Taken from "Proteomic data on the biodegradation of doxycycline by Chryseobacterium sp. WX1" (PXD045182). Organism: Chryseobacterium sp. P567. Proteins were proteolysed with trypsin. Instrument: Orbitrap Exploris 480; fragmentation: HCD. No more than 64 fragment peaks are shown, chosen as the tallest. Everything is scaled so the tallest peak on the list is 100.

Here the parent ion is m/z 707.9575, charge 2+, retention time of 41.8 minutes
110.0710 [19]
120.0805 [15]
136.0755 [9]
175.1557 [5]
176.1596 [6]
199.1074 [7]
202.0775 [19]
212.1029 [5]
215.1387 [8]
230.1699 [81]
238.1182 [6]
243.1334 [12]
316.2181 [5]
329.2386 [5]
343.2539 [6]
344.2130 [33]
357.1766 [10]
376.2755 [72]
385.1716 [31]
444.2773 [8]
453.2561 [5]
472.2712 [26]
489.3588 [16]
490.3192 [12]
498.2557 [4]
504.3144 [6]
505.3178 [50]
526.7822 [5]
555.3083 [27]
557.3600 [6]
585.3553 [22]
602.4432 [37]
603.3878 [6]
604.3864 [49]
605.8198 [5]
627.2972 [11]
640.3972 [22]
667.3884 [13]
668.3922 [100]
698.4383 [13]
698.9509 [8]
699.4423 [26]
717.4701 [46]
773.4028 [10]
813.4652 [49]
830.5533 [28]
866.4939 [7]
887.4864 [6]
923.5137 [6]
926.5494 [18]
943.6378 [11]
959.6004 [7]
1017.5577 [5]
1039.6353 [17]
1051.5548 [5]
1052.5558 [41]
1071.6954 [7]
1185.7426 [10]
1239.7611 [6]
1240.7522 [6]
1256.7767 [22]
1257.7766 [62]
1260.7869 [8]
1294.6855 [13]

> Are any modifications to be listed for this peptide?
Yes. Modification list: a TMT 6/10/11-plex tag on the N-terminus and a TMT 6/10/11-plex tag on K8.

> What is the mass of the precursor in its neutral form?
1413.900 Da, found by subtracting 1.00728 from the m/z and multiplying the difference by 2.

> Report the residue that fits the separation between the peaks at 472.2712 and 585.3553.
Gap: 113.0841 | Match: leucine or isoleucine (L/I) | Residue mass: 113.0841

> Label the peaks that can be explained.
376.2755 y1 +K[+229.1629] | 489.3588 y2 +L | 602.4432 y3 +L | 717.4701 y4 +D | 830.5533 y5 +L | 943.6378 y6 +L | 1071.6954 y7 +Q | 344.2130 b1 +[+229.1629]-N | 472.2712 b2 +Q | 585.3553 b3 +L | 698.4383 b4 +L | 813.4652 b5 +D | 926.5494 b6 +L | 1039.6353 b7 +L | 316.2181 a1 | 444.2773 a2 | 557.3600 a3 | 698.9509 precursor-H2O(2+) | 699.4423 precursor-NH3(2+) | 230.1699 intact tag

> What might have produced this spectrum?
[+229.1629]-NQLLDLLK[+229.1629] [99%]

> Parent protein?
Phenylacetate-CoA oxygenase subunit PaaJ (paaJ, A0A411DSK5, Chryseobacterium indologenes), residues 2 to 9.

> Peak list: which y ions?
y1, y2, y3, y4, y5, y6 and y7.

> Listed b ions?
b1, b2, b3, b4, b5, b6 and b7.